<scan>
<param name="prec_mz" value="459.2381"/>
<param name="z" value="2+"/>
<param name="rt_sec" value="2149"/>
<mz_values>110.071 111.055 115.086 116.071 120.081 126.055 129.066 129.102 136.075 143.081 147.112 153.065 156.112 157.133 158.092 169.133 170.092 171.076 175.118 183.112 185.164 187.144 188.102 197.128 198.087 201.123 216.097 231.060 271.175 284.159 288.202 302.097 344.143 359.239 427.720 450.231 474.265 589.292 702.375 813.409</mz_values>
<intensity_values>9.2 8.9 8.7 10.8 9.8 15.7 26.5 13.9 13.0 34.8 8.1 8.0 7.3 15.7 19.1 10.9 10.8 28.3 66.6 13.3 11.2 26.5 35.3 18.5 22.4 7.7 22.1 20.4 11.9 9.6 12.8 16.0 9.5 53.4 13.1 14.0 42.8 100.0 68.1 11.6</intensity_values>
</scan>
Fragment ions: 175.118 -> y1 +R; 288.202 -> y2 +I; 359.239 -> y3 +A; 474.265 -> y4 +D; 589.292 -> y5 +D; 702.375 -> y6 +I; 216.097 -> b2 +NT; 158.092 -> y1-NH3; 271.175 -> y2-NH3; 198.087 -> b2-H2O; 188.102 -> a2; 450.231 -> parent-H2O++; 231.060 -> int(DD); 302.097 -> int(DDA); 344.143 -> int(IDD)
Interpretation: NTIDDAIR
Reliability: high
Lower-ranked matches: n/a
Modified residues: none | Error: +0.3 ppm | Intensity explained: 59% | Bond coverage: 6 of 7 | From protein: Signal peptidase complex subunit 2 (bma-spcs-2, A0A0J9Y180) | Location: 35-42 | Taxon: Brugia malayi | Precursor neutral mass: 916.462 Da | Stretches of unproven order: N1-T2

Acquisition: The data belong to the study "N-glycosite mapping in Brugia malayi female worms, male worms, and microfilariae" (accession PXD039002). The biological material was derived from Brugia malayi. The sample: material: microfilariae; time: microfilariae; treatment: PNGase F deglycosylation in 18O water; extract: total tryptic peptides (no enrichment). The enzyme used for digestion was trypsin. Recorded with HCD fragmentation (instrument: Q Exactive).